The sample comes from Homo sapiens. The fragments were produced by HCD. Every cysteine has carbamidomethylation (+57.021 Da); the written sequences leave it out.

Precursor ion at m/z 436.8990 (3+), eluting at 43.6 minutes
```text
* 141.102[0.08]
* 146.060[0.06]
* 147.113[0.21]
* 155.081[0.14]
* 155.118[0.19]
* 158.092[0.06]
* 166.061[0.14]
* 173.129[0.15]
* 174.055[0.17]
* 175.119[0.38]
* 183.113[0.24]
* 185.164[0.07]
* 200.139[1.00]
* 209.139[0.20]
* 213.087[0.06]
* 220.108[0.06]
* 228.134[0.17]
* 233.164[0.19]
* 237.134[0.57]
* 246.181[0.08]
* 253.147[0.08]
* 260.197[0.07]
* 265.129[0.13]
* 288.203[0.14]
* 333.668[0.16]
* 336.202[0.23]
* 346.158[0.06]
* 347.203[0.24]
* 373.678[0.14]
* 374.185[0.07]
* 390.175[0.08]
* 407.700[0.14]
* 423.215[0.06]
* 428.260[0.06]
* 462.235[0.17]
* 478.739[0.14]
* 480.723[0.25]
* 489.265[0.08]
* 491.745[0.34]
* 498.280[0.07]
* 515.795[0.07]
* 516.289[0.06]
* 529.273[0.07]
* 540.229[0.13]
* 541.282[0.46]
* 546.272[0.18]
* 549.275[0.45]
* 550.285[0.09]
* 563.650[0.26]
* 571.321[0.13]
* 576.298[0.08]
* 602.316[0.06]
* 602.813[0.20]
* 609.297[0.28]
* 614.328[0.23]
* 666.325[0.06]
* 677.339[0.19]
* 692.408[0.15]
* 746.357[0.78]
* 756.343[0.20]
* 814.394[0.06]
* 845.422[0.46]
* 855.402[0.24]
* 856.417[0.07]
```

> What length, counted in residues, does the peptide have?
11 residues in total.

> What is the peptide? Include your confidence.
NIVHVHFDATR
Probability correct: 99%
Alternative assignments: none

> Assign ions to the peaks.
y1 (175.12), y3 (347.20), y4 (462.24), y5 (609.30), y6 (746.36), y6++ (373.68), y7 (845.42), y7++ (423.22), y8++ (491.75), y9++ (541.28), b2 (228.13), y1-NH3 (158.09), a2 (200.14), internal VHV (336.20)

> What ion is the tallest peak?
m/z 200.139 = a2; the first 2 residues (NI), charge 1+, minus CO.

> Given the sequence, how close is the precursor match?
+1.3 ppm, based on a calculated m/z of 436.8984.